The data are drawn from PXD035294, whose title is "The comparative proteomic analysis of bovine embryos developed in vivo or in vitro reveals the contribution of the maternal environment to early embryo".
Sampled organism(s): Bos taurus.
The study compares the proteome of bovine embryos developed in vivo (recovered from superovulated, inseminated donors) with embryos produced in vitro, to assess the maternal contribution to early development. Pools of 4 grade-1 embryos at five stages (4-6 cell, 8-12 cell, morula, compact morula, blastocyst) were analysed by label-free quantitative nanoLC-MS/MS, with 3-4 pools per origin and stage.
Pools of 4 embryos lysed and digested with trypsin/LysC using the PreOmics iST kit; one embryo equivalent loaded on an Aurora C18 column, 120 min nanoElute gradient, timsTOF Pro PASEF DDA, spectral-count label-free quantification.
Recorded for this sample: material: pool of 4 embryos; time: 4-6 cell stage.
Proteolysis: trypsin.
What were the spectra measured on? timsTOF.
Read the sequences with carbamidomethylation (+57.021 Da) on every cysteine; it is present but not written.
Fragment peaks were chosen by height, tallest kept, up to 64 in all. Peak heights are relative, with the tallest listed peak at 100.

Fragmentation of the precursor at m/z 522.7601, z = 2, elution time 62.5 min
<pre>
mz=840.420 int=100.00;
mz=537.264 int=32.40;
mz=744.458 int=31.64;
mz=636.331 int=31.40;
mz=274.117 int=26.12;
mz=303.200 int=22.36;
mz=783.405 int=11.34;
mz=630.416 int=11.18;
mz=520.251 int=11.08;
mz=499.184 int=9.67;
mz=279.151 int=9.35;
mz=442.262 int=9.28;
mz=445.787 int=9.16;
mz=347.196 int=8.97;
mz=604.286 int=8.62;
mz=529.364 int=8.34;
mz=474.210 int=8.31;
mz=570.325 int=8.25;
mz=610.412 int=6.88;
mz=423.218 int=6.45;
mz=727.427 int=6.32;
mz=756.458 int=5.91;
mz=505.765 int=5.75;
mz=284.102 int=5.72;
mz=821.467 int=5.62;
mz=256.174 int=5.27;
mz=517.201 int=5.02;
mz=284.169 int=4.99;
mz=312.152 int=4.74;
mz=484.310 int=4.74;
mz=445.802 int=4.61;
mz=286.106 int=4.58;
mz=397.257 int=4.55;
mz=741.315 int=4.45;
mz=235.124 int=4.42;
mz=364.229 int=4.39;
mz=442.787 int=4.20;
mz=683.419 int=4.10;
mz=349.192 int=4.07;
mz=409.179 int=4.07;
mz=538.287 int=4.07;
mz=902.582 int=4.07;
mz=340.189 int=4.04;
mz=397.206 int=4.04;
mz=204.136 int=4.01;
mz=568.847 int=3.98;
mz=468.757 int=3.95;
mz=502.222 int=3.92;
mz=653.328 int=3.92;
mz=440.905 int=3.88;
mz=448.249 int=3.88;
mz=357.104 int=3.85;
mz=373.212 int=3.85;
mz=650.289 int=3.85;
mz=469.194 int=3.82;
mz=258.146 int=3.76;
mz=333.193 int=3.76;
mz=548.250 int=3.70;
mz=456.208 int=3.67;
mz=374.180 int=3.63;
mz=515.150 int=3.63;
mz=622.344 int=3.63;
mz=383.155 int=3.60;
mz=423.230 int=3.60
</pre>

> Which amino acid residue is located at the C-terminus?
Lysine (K).

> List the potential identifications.
GFGFVNFEK
Confidence: very strong

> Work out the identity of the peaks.
y7 840.420; y4 537.264; y5 636.331; y6 783.405; b6-H2O 604.286; y3 423.218; b4 409.179; y2-H2O 258.146
Probably mixed in: DWNTLIVGK (2+, m/z 523.29): y3 303.200; b4 517.201; y5 529.364; y6 630.416; y7 744.458